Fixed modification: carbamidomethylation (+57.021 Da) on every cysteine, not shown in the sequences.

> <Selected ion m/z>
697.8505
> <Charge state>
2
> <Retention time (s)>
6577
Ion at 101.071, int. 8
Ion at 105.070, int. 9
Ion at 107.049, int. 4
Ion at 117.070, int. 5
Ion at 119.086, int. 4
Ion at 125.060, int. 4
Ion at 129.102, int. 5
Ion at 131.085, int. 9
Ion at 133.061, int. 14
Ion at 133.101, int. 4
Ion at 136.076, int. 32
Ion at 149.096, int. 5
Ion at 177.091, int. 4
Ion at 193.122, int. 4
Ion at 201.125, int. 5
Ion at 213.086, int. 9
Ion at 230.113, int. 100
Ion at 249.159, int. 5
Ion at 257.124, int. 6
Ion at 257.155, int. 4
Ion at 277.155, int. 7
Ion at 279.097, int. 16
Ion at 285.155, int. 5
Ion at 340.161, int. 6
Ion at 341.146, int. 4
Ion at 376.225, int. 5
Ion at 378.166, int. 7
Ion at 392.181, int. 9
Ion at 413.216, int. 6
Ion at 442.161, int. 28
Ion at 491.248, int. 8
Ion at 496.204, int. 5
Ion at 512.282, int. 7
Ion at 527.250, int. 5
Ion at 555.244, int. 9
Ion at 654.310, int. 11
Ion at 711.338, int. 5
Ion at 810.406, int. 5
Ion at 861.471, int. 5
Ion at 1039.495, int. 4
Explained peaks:
* 101.071 = Imm-Q
* 133.061 = y1
* 136.076 = Imm-Y
* 213.086 = y2-NH3
* 230.113 = y2
* 249.159 = YL-CO internal
* 257.124 = GAQ internal
* 277.155 = YL internal
* 279.097 = b2
* 285.155 = GVGA internal
* 340.161 = y3-H2O
* 341.146 = y3-NH3
* 376.225 = YLV internal
* 392.181 = DYL internal
* 442.161 = b3
* 491.248 = DYLV internal
* 527.250 = a4
* 555.244 = b4
* 654.310 = b5
* 810.406 = b7
Putative peptide: YDYLVVGVGAQPN
Confidence: 0.99
Modified residues: none
Formula: C64H95N15O20
Theoretical neutral mass: 1393.6878 Da
Bonds covered: 7 of 12
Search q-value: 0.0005
From protein: External NADH-ubiquinone oxidoreductase 1, mitochondrial (NDE1, P40215)
Protein positions: 215-227
Protein's organism: Saccharomyces cerevisiae
Order not fixed by the main ion series: Y1-D2, V6-G7, V8-Q11

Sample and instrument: Source organism: Saccharomyces cerevisiae. Conditions of this sample: material: mitochondria. Enzyme used for proteolysis: trypsin. The experiment used Orbitrap Exploris 480 as its mass spectrometer.